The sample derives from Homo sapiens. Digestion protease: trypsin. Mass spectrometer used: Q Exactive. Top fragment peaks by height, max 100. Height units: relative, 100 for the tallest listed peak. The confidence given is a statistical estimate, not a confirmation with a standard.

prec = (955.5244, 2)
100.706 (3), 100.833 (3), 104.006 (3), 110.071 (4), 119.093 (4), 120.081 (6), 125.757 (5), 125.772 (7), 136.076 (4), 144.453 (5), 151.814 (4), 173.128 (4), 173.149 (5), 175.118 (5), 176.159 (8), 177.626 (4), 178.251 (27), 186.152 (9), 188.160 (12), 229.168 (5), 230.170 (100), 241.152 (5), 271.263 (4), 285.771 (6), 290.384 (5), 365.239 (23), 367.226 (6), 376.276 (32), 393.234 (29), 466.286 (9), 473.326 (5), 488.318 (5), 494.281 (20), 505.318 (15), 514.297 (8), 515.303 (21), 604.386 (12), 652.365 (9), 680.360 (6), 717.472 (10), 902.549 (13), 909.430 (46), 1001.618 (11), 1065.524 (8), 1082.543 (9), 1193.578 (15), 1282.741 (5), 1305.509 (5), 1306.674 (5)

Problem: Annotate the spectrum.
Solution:
* 376.276 = y(1)+ +K[TMT6plex]
* 505.318 = y(2)+ +E
* 604.386 = y(3)+ +V
* 717.472 = y(4)+ +L
* 902.549 = y(6)+ +GQ
* 1001.618 = y(7)+ +V
* 393.234 = b(1)+ +[TMT6plex]-Y
* 494.281 = b(2)+ +T
* 680.360 = b(3)+ +W
* 909.430 = b(5)+ +ND
* 1065.524 = b(7)+ +VG
* 1193.578 = b(8)+ +Q
* 1306.674 = b(9)+ +L
* 365.239 = a(1)+
* 466.286 = a(2)+
* 652.365 = a(3)+
* 136.076 = immonium Y
* 230.170 = cleaved tag

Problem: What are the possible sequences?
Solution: [TMT6plex]-YTWNDVGQLVEK[TMT6plex] (99%)

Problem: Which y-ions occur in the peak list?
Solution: y1, y2, y3, y4, y6 and y7.

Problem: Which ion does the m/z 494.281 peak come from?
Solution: m/z: 494.281 | Ion: b(2)+ | Description: the first 2 residues (YT), charge 1+

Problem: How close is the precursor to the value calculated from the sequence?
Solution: The calculated value is m/z 955.5248, and the resulting error is -0.5 ppm.

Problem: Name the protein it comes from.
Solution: Glycogen debranching enzyme (AGL, P35573), residues 192 to 203.